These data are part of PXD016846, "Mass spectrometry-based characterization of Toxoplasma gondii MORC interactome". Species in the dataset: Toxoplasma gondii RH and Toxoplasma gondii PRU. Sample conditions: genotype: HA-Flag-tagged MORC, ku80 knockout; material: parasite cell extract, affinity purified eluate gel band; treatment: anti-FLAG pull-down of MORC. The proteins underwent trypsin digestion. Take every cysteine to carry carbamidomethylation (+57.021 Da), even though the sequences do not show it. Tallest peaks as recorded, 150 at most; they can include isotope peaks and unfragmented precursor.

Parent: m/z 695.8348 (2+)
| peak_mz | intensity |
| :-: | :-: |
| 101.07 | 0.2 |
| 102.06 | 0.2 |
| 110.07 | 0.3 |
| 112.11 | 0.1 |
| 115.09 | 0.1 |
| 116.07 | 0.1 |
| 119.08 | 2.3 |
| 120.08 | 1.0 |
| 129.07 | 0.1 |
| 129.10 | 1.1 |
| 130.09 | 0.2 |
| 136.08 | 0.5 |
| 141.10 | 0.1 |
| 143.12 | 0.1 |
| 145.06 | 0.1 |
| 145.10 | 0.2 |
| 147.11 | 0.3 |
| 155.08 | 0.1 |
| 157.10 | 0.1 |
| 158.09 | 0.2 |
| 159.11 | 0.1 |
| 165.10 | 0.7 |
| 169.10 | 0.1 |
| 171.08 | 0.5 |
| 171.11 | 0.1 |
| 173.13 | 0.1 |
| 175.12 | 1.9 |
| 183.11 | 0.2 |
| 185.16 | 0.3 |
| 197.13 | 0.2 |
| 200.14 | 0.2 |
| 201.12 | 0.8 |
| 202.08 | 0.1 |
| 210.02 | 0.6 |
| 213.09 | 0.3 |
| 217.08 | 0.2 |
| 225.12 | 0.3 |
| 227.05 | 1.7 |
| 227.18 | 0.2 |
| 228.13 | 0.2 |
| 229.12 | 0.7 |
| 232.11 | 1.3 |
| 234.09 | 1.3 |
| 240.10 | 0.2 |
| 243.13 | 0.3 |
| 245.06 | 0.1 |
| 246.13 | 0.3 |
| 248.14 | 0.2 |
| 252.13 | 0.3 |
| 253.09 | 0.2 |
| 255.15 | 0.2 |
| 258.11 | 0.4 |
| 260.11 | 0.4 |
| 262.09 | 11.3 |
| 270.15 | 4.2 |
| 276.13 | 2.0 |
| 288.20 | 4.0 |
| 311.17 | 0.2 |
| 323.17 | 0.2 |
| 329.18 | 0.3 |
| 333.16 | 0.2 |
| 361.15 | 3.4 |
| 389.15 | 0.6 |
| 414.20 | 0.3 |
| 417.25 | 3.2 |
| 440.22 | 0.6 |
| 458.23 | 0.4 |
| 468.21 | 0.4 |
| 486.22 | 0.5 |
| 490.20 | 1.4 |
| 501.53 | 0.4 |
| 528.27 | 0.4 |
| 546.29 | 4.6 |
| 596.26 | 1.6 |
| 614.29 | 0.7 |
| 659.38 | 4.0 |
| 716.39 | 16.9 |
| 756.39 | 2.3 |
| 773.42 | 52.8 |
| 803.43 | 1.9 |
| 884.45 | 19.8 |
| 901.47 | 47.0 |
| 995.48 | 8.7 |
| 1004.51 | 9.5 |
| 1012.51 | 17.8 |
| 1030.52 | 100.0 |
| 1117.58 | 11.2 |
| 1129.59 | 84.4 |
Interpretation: TCVEQGGLEEIR [very high]
Share of listed intensity explained: 87%
Protein: Microneme protein 2 (BN1205_047640, A0A0F7UZH2)
Protein positions: 318-329
Measured neutral mass: 1389.655 Da
Assignments: immonium Q = 101.07, immonium E = 102.06, GL-CO internal = 143.12, y1-NH3 = 158.09, GL internal = 171.11, y1 = 175.12, VE-CO internal = 201.12, LE-H2O internal = 225.12, GGL internal = 228.13, VE internal = 229.12, CV-CO internal = 232.11, a2 = 234.09, EQ-H2O internal = 240.10, LE internal = 243.13, EQ internal = 258.11, CV internal = 260.11, b2 = 262.09, y2 = 288.20, a3 = 333.16, b3 = 361.15, CVE internal = 389.15, VEQG internal = 414.20, y3 = 417.25, b4 = 490.20, y4-H2O = 528.27, y4 = 546.29, y5 = 659.38, y6 = 716.39, y7-NH3 = 756.39, y7 = 773.42, y8-NH3 = 884.45, y8 = 901.47, y9-H2O = 1012.51, y9 = 1030.52, y10 = 1129.59